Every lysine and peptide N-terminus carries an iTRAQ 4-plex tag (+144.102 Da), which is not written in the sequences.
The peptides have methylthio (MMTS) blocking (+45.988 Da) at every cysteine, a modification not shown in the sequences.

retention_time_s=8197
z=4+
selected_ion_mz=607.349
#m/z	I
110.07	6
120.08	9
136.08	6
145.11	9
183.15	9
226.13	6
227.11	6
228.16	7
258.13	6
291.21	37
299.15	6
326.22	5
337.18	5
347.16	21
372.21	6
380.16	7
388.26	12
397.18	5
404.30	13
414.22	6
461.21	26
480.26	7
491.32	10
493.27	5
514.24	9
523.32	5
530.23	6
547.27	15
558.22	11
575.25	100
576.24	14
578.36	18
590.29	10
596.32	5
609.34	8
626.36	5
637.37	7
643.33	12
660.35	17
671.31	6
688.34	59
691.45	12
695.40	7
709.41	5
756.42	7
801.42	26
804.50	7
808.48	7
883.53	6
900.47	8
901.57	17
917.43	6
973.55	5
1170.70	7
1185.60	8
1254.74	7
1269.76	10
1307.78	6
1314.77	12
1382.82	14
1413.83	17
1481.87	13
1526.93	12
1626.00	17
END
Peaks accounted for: 291.21 is y1; 404.30 is y2; 491.32 is y3; 578.36 is y4; 691.45 is y5; 901.57 is y7; 1314.77 is y10; 1413.83 is y11; 1526.93 is y12; 1626.00 is y13; 347.16 is b2; 461.21 is b3; 575.25 is b4; 688.34 is b5; 801.42 is b6; 900.47 is b7; 804.50 is y13-H2O++; 558.22 is b4-NH3; 671.31 is b5-NH3; 145.11 is tag ion
Possible sequences:
  SDNNLLVIVQERPIISSIK, confident
Mods: only the fixed ones
Molecular formula: C102[13C]6H188N28[15N]2O32
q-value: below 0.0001
Species: Acidithiobacillus ferrooxidans
Observed mass: 2425.367 Da
Order not fixed by the main ion series: S1-D2, Q10-R12, P13-I14

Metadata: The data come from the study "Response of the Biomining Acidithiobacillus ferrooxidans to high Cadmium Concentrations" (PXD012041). The sample material stems from Acidithiobacillus ferrooxidans ATCC 53993. Cells washed, sonicated; proteins precipitated, reduced (TCEP), alkylated (MMTS), trypsin-digested, iTRAQ 4-plex labelled (114 control, 115 adapted 100 mM CdSO4, 116 75 mM CdSO4 shock), pooled; nanoLC C18 250 min gradient, TripleTOF 5600 IDA. Experimental condition: strain: ATCC 53993; material: cells; itraq mix: control (114), adapted to 100 mM CdSO4 (115), 60 min shock in 75 mM CdSO4 (116). Digested with trypsin. Measurements were performed with TripleTOF 5600 as the instrument.